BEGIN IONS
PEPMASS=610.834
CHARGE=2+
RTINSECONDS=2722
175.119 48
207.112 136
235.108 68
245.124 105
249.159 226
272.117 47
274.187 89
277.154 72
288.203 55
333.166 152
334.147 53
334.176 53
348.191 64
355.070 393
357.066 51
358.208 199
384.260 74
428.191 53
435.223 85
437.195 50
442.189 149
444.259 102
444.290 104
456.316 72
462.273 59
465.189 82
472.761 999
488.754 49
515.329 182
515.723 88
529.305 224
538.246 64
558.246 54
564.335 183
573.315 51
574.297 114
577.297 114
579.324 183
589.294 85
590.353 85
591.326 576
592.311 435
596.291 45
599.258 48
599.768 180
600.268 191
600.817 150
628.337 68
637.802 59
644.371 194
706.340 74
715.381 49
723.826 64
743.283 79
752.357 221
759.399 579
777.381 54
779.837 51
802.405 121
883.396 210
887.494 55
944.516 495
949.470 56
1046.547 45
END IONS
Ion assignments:
m/z 175.119: y1 +R
m/z 274.187: y2 +V
m/z 444.290: y4 +GI
m/z 515.329: y5 +A
m/z 644.371: y6 +E
m/z 759.399: y7 +D
m/z 887.494: y8 +K
m/z 944.516: y9 +G
m/z 472.761: y9²⁺
m/z 529.305: y10²⁺ +L
m/z 277.154: b2 +YL
m/z 334.176: b3 +G
m/z 462.273: b4 +K
m/z 577.297: b5 +D
m/z 706.340: b6 +E
m/z 777.381: b7 +A
m/z 1046.547: b10 +GIV
m/z 249.159: a2
Suggested sequence: YLGKDEAGIVR (near certain, 99%)
PTMs: none; Monoisotopic mass: 1219.6561 Da; Cleavages seen: 9 of 10; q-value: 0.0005; Observed mass: 1219.653 Da; Order taken from the database: G8-I9

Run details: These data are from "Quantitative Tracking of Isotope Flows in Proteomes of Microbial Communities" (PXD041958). Recorded for this sample: organism: acid mine drainage microbial community; material: biofilm; time: time point 0; setting: laboratory bioreactor, 40 °C, aerobic. Proteolytic enzyme: trypsin. Data were collected with CID fragmentation on LTQ Orbitrap Velos.